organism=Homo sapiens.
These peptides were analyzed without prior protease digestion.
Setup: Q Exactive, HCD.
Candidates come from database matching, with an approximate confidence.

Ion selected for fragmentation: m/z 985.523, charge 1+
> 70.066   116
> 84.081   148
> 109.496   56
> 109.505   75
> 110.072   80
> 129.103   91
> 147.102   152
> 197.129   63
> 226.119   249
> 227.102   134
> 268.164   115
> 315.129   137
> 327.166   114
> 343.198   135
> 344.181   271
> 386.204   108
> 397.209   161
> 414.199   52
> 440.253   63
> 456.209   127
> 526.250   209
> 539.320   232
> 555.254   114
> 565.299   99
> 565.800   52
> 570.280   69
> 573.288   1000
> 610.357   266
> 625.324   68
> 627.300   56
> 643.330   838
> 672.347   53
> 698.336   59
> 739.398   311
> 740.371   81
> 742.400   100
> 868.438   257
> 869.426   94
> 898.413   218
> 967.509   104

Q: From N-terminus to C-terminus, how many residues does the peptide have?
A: 9 amino acid residues.

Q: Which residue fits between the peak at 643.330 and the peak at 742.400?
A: With a residue mass of 99.068, valine (V) matches the gap of 99.070.

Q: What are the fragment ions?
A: {"643.330": "y6", "742.400": "y7", "343.198": "b3", "440.253": "b4", "539.320": "b5", "610.357": "b6", "739.398": "b7", "868.438": "b8", "625.324": "y6-18", "967.509": "precursor-18", "268.164": "internal-PVA", "397.209": "internal-PVAE", "526.250": "internal-PVAEE", "70.066": "P immonium", "84.081": "K-17 immonium"}

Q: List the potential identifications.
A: KDVPVAEEV
Probability correct: 99%

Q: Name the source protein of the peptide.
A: AP-3 complex subunit delta-1 (AP3D1, O14617), residues 588 to 596.